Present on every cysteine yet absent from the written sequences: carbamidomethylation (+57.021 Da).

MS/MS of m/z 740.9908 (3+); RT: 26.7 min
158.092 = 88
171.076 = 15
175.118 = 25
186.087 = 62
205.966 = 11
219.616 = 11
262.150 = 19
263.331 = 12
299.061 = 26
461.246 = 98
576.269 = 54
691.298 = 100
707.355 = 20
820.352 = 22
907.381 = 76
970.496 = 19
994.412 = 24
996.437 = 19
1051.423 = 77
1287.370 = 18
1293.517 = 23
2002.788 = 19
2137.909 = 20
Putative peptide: NAADKERAAGGGAGSSEDDAQSR as its M+1 isotope [tentative]; else N(+0.98)AADKERAAGGGAGSSEDDAQSR [speculative]; else NAADKER(+0.98)AAGGGAGSSEDDAQSR [speculative]
From protein: Golgi phosphoprotein 3 (GOLPH3, Q9H4A6) | Location: 21-43 | Precursor neutral mass: 2219.951 Da (M+1 peak)
Marked peaks (top candidate): a2 at 158.09; y1 at 175.12; b2 at 186.09; y2 at 262.15; y4 at 461.25; y5 at 576.27; y6 at 691.30; y7 at 820.35; y8 at 907.38; y9 at 994.41; y10 at 1051.42; y14 at 1293.52

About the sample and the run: Material from Homo sapiens was analysed. The sample: material: colon mucosa biopsy (sigmoid); clinical group: healthy control; method: nanoLC C18, Q Exactive Plus, positive DDA, label-free. Digestion: trypsin. MS/MS fragmentation: HCD.